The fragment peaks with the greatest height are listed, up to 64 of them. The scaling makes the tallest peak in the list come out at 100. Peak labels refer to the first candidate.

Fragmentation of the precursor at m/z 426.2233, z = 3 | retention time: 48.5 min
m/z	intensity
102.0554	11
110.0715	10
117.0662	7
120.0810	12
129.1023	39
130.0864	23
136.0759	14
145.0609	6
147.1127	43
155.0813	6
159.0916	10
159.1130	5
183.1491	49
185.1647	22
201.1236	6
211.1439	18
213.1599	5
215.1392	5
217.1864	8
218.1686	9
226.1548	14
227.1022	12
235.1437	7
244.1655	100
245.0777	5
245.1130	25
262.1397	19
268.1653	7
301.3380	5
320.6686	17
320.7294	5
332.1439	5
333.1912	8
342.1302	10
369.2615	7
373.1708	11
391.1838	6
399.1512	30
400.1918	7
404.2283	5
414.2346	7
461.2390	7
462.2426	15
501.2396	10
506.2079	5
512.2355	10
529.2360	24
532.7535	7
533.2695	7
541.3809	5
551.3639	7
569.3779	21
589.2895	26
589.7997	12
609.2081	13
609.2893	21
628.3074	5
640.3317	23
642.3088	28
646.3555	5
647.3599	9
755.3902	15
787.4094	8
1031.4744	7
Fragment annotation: [(147.1127, "y1"), (262.1397, "y2"), (391.1838, "y3"), (506.2079, "y4"), (532.7535, "y9²⁺"), (589.2895, "y10²⁺"), (213.1599, "b2"), (369.2615, "b3"), (569.3779, "b5"), (129.1023, "y1-H2O"), (130.0864, "y1-NH3"), (245.1130, "y2-NH3"), (373.1708, "y3-H2O"), (551.3639, "b5-H2O"), (185.1647, "a2"), (541.3809, "a5"), (102.0554, "E immonium")]
Best hit: VLRISVCDEDK
Est. probability: 99%
PTMs: none
Chemical formula: C53H93N15O19S
Calculated mass: 1275.6493 Da
Matched intensity: 31%
From protein: Double C2-like domain-containing protein alpha (Doc2a, Q7TNF0)
Position in protein: 179-189
Residues whose order the peaks leave open: I4-S5, V6-C7
Probably co-isolated: RENEVLEAWK, 3+, precursor 425.22. Ions: y2 333.1912, b3 400.1918, y3 404.2283, b4 529.2360, y4 533.2695, b5 628.3074, y5 646.3555

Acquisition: The sample is from Mus musculus. Conditions of this sample: strain: C57BL/10J; extract: SDS lysate, MED FASP LysC and trypsin digest. Protease for the digest: trypsin. MS/MS on Q Exactive HF, fragmentation by HCD.